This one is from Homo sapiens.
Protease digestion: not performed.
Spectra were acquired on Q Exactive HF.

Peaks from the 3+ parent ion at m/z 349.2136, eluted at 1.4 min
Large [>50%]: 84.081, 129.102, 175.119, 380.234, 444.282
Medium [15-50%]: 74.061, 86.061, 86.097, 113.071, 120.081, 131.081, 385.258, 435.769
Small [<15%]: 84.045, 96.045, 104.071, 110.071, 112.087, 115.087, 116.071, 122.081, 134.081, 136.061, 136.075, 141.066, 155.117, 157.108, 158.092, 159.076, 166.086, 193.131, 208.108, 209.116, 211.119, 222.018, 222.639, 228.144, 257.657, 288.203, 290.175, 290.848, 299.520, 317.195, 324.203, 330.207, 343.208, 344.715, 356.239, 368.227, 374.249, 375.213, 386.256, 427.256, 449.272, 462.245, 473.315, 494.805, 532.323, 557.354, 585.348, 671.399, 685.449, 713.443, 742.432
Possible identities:
1. GTKARFPLR: 99%
Precursor mass error: -0.3 ppm | Protein's organism: Homo sapiens | Neutral mass: 1044.619 Da | Order taken from the database: none
Annotation:
m/z 74.061: T immonium
m/z 84.081: K-NH3 immonium
m/z 86.097: L/I immonium
m/z 112.087: R-NH3 immonium
m/z 120.081: F immonium
m/z 131.081: a2
m/z 141.066: b2-H2O
m/z 157.108: y1-H2O
m/z 158.092: y1-NH3
m/z 159.076: b2
m/z 175.119: y1
m/z 193.131: y3^2
m/z 228.144: int. AR
m/z 257.657: b5^2
m/z 288.203: y2
m/z 330.207: y8^3
m/z 343.208: precursor-H2O^3
m/z 344.715: y5^2
m/z 356.239: int. KAR
m/z 368.227: y3-NH3
m/z 375.213: int. ARF
m/z 380.234: y6^2
m/z 385.258: y3
m/z 427.256: b8-H2O^2
m/z 435.769: y7-NH3^2
m/z 444.282: y7^2
m/z 494.805: y8^2
m/z 532.323: y4
m/z 671.399: y5-NH3
m/z 742.432: y6-NH3